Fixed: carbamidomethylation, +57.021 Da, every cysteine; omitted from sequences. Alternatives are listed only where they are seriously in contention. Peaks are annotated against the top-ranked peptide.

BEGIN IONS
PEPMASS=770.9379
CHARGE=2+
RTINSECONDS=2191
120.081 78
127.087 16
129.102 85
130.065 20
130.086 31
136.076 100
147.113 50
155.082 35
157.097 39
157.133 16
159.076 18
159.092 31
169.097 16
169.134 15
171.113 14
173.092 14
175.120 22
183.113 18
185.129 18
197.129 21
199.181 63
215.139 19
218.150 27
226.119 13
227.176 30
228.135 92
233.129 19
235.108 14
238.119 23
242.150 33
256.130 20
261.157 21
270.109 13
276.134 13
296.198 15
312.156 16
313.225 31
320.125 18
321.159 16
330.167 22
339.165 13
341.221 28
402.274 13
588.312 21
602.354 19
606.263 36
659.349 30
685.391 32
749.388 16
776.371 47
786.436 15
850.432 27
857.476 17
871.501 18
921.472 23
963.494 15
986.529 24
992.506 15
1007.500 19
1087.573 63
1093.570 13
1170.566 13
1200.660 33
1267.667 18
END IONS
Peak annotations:
- y1, 147.113
- y2, 261.157
- y5, 588.312
- y6, 659.349
- y8, 871.501
- y9, 986.529
- y10, 1087.573
- y11, 1200.660
- b2, 157.097
- b3, 228.135
- b4, 341.221
- y1-NH3, 130.086
- a2, 129.102
- a4, 313.225
- internal GAL, 242.150
- internal LTD-H2O, 312.156
- internal LTD, 330.167
Peptide matches:
1) VGALLTDVLANNVNK (near certain)
Modified residues: none; Calculated mass: 1539.8621 Da; Mass error: -0.5 ppm; Cleavages seen: 10 of 14; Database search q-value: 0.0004; Precursor neutral mass: 1539.861 Da; Order taken from the database: V1-G2, V8-L9, N11-V13
Likely co-fragmented peptide: LLGTSAWYAPGTTAATM[Oxidation]AEAIAK (3+), giving y2 218.150, b2 227.176, y4 402.274, y6 602.354, y7 749.388, y8 850.432, y9 921.472, b9 963.494, y10 992.506

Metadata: Peptides were generated by digestion with trypsin. MS/MS on Q Exactive HF, fragmentation by HCD.